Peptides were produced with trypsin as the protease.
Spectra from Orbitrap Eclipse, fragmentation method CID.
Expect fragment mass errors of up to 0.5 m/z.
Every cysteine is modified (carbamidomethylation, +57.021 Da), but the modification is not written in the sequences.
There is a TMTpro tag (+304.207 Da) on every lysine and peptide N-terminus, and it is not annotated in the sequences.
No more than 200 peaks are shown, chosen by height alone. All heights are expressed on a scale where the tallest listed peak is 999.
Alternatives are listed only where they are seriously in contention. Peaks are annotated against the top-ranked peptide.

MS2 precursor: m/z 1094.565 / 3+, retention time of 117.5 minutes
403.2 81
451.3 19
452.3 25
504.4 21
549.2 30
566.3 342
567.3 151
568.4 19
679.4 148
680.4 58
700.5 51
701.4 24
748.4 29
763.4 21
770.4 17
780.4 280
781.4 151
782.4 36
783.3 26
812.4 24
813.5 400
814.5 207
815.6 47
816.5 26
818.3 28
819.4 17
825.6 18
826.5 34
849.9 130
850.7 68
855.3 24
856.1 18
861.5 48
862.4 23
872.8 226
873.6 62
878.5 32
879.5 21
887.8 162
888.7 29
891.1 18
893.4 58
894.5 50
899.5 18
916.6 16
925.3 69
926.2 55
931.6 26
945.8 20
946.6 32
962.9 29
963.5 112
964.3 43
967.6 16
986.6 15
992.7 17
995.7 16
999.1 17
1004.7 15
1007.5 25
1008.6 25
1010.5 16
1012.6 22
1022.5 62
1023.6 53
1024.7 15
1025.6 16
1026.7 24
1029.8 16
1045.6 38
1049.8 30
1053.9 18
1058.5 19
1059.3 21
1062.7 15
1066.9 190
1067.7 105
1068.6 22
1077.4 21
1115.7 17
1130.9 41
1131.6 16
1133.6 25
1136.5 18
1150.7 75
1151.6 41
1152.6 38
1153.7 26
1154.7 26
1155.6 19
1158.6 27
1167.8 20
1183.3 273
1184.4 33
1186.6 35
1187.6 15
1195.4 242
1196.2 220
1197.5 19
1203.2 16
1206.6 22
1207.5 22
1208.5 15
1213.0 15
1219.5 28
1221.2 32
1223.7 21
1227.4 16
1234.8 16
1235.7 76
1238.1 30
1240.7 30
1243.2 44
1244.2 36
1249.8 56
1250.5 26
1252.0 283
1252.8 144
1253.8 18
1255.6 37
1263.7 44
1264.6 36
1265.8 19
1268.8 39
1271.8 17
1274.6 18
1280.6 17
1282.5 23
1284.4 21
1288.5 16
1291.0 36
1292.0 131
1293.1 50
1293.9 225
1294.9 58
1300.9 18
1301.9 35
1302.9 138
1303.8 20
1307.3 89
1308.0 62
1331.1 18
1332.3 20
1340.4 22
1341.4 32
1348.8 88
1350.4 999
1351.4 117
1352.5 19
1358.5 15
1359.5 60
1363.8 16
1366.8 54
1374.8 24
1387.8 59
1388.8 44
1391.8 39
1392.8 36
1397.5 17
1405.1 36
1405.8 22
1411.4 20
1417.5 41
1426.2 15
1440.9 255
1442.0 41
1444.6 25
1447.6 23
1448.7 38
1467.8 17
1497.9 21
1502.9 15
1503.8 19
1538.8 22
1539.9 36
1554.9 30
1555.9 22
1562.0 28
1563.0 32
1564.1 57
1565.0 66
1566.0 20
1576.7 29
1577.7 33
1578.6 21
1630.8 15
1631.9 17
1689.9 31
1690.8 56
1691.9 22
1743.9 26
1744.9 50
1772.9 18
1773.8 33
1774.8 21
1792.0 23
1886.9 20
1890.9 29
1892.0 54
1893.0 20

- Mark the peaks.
  y3 +NNR (403.2) | y4 +Y (566.3) | y5 +L (679.4) | y6 +T (780.4) | y7 +I (893.4) | y8 +E (1022.5) | y9 +Q (1150.7) | y10 +L (1263.7) | y11 +Q (1391.8) | y12 +F (1538.8) | y21²⁺ (1292.0) | b1 +F (452.3) | b3 +TF (700.5) | b4 +I (813.5) | b8 (1240.7) | b9 +F (1387.8) | b12 +DQL (1743.9) | b12²⁺ (872.8) | b13 +F (1890.9) | b15²⁺ +QL (1066.9) | b17²⁺ +QE (1195.4) | b18²⁺ +I (1252.0) | y4 13C (567.3) | y5 13C (680.4) | b3 13C (701.4) | y6 13C (781.4) | b4 13C (814.5) | y9 13C (1151.6) | y10 13C (1264.6) | b9 13C (1388.8) | y11 13C (1392.8)

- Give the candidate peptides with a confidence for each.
  FTFIPDQSFDQLFQLQEITLYNNR
Reliability: confident, 99%